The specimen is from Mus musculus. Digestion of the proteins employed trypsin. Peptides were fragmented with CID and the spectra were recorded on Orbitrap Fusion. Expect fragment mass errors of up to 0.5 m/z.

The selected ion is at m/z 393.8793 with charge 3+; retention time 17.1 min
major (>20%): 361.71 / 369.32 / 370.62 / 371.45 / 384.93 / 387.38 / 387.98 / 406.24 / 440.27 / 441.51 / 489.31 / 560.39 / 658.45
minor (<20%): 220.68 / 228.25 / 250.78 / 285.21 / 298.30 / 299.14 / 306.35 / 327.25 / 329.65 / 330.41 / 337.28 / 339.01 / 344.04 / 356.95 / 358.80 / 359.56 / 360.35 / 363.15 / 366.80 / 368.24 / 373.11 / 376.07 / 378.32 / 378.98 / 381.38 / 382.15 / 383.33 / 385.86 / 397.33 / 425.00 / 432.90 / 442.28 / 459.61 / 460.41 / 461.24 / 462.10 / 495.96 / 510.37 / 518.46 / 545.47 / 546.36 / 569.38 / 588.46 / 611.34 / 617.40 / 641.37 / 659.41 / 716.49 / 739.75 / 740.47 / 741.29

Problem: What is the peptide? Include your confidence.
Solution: LR(+10.01)DDTEAAIR(+10.01) [very high]

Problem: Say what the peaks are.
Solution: 285.21 [y5++]; 298.30 [y2]; 306.35 [b5++]; 369.32 [y3]; 370.62 [b6++]; 387.98 [parent-H2O+++]; 406.24 [b7++]; 432.90 [b8-H2O++]; 440.27 [y4]; 510.37 [b4]; 569.38 [y5]; 611.34 [b5]; 740.47 [b6]; 741.29 [b6 isotope]

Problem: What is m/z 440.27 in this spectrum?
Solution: The identity of the m/z 440.27 peak is y4: the last 4 residues (AAIR), charge 1+.

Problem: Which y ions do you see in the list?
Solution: y2, y3, y4 and y5.